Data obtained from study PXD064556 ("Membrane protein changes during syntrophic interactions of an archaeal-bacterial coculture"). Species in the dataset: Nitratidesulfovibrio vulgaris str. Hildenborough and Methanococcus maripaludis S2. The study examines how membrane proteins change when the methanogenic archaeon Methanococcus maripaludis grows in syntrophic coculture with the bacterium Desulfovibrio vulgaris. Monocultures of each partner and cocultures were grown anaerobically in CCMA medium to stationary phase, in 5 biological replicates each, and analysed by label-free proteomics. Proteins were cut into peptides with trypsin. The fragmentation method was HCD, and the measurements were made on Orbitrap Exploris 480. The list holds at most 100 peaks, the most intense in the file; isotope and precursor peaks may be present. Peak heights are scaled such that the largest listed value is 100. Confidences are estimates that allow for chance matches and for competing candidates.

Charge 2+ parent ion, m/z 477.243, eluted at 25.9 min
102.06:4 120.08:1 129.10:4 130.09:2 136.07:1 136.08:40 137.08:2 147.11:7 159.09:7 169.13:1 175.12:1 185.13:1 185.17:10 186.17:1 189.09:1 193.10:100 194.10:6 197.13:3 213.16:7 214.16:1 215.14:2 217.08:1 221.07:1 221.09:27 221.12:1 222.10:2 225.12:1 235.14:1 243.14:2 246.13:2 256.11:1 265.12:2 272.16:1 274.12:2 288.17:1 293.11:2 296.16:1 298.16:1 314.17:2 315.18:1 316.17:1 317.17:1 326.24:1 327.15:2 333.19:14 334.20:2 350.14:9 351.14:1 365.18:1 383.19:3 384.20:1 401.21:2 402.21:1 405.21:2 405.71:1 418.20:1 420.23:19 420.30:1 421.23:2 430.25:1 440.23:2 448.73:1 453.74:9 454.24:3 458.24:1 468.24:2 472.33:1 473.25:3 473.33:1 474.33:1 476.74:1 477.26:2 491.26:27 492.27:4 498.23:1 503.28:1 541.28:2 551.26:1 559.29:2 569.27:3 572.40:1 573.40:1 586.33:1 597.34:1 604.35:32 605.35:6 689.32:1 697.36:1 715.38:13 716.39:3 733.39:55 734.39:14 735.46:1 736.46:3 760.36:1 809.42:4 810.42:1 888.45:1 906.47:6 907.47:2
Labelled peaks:
147.11 y1
333.19 y2
420.23 y3
491.26 y4
604.35 y5
733.39 y6
448.73 y7 2+
221.09 b2
350.14 b3
129.10 y1-H2O
130.09 y1-NH3
315.18 y2-H2O
316.17 y2-NH3
402.21 y3-H2O
473.25 y4-H2O
715.38 y6-H2O
193.10 a2
468.24 precursor-H2O 2+
185.13 internal LA
215.14 internal EL-CO
225.12 internal EL-H2O
243.14 internal EL
246.13 internal SW-CO
256.11 internal SW-H2O
265.12 internal YE-CO
272.16 internal LAS
274.12 internal SW
293.11 internal YE
296.16 internal ELA-H2O
314.17 internal ELA
401.21 internal ELAS
458.24 internal LASW
102.06 imm(E)
136.08 imm(Y)
159.09 imm(W)
137.08 imm(Y) iso1
194.10 a2 iso1
222.10 b2 iso1
317.17 y2-NH3 iso1
334.20 y2 iso1
351.14 b3 iso1
421.23 y3 iso1
492.27 y4 iso1
605.35 y5 iso1
716.39 y6-H2O iso1
734.39 y6 iso1
Possible identities:
  GYELASWK (99%)
Cleavages seen: 7 of 7
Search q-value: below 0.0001
Protein match: A-type ATP synthase subunit C (atpC, Q6LYE9)
Position in protein: 280-287
Protein's organism: Methanococcus maripaludis
Measured neutral mass: 952.471 Da
Order not shown by the fragments: none